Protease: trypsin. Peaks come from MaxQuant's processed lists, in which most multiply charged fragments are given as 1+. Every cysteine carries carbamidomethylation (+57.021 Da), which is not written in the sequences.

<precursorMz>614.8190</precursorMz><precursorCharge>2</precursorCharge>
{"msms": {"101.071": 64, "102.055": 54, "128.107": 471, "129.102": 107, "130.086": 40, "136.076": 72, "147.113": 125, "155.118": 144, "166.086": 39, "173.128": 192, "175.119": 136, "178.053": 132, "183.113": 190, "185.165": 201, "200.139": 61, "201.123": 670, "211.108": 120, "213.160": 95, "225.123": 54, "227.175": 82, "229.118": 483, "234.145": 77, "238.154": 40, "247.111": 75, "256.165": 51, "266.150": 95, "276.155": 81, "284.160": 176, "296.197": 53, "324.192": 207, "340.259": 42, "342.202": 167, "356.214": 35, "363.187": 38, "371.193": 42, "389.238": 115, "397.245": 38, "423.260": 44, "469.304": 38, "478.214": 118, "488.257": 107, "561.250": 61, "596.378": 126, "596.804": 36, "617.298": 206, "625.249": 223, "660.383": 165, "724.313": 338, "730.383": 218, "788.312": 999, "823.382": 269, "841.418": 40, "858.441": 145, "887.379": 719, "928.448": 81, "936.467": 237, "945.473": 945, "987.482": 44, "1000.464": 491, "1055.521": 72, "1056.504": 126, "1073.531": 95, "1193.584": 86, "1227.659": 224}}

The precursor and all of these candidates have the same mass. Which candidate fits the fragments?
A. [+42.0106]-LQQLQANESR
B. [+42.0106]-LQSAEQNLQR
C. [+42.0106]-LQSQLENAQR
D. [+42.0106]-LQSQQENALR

C ([+42.0106]-LQSQLENAQR). Matches among the b and y ions: 4 for A, 6 for B, 9 for C and 7 for D.

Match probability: 85%
Assignments: y1 175.119, y4 488.257, y5 617.298, y6 730.383, y7 858.441, y8 945.473, y9 1073.531, b2 284.160, b3 371.193, y7-NH3 841.418, y8-NH3 928.448, y9-H2O 1055.521, y9-NH3 1056.504, b2-H2O 266.150, a1 128.107, a2 256.165, imm Q 101.071, imm E 102.055